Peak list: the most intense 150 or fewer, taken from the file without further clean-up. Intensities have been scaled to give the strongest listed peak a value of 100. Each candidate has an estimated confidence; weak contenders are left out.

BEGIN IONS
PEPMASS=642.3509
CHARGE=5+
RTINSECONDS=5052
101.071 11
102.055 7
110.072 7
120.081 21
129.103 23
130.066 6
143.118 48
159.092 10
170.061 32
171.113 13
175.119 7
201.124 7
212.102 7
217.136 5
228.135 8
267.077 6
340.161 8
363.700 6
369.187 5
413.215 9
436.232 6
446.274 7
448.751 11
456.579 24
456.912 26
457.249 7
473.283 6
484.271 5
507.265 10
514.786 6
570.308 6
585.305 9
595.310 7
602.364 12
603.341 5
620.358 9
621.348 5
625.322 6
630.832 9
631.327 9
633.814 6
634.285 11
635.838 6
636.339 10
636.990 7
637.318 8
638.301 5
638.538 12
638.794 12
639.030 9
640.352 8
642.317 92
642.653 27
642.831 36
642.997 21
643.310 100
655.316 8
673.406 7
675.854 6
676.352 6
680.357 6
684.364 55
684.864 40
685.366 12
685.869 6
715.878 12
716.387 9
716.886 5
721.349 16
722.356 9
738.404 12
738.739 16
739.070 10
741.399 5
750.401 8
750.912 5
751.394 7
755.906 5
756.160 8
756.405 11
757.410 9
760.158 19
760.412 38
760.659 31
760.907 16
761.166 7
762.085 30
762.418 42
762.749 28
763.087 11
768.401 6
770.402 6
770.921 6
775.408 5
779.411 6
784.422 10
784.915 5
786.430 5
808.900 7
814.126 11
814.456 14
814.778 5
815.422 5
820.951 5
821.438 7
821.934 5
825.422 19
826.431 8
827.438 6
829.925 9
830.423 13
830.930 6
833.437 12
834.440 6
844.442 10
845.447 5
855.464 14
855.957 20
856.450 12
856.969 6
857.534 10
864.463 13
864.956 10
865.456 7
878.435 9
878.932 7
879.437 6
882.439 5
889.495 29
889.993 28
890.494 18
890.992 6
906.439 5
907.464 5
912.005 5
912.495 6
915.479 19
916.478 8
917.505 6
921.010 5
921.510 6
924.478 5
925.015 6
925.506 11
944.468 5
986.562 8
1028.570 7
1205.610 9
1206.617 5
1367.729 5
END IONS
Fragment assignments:
101.07 → imm(Q)
110.07 → imm(H)
120.08 → imm(F)
143.12 → a2+
171.11 → b2+
175.12 → y1+
201.12 → int(IS)
212.10 → int(PN)
228.14 → int(GVA)
340.16 → int(PNQ)
369.19 → int(PRN[+0.9840])
413.22 → b8++
456.58 → y12+++
456.91 → y12+++ isotope
457.25 → y12+++ 2nd isotope
473.28 → y4+
514.79 → y9++
570.31 → y10-NH3++
620.36 → y5+
635.84 → y11++
640.35 → b6+
655.32 → int(PRN[+0.9840]TQG)
675.85 → y12-NH3++
676.35 → y12-NH3++ isotope
680.36 → b14++
684.36 → y12++
684.86 → y12++ isotope
685.37 → y12++ 2nd isotope
685.87 → y12++ 3rd isotope
715.88 → b15++
716.39 → b15++ isotope
716.89 → b15++ 2nd isotope
738.40 → y21+++
738.74 → y21+++ isotope
739.07 → y21+++ 2nd isotope
750.40 → b7-H2O+
755.91 → b16-NH3++
762.09 → y22+++
762.42 → y22+++ isotope
762.75 → y22+++ 2nd isotope
763.09 → y22+++ 3rd isotope
768.40 → b7+
775.41 → y14-H2O++
784.42 → y14++
814.13 → y24+++
814.46 → y24+++ isotope
820.95 → b17++
825.42 → b8+
826.43 → b8+ isotope
827.44 → b8+ 2nd isotope
844.44 → y7+
845.45 → y7+ isotope
855.46 → b18-H2O++
855.96 → b18-NH3++
864.46 → b18++
889.50 → y16++
889.99 → y16++ isotope
890.49 → y16++ 2nd isotope
890.99 → y16++ 3rd isotope
907.46 → b9-NH3+
912.01 → b19-H2O++
912.50 → b27+++
915.48 → y8+
916.48 → y8+ isotope
921.01 → b19++
921.51 → b19++ isotope
924.48 → b9+
925.02 → y17++
1028.57 → y9+
1205.61 → b13-NH3+
1206.62 → b13-NH3+ isotope
1367.73 → y12+
Likeliest peptide: GLPRN[+0.9840]TQGVAGLGHAPISLPNQLASHFGLQR
Probability: 50%
Lower-ranked matches: GLPRNTQ[+0.9840]GVAGLGHAPISLPNQLASHFGLQR (confidence 45%)
Observed mass: 3206.718 Da

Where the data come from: Sample conditions: material: tempeh; extract: SDS lysate, S-Trap tryptic peptides. Cleavage enzyme: trypsin. Setup: Orbitrap Exploris 480, HCD.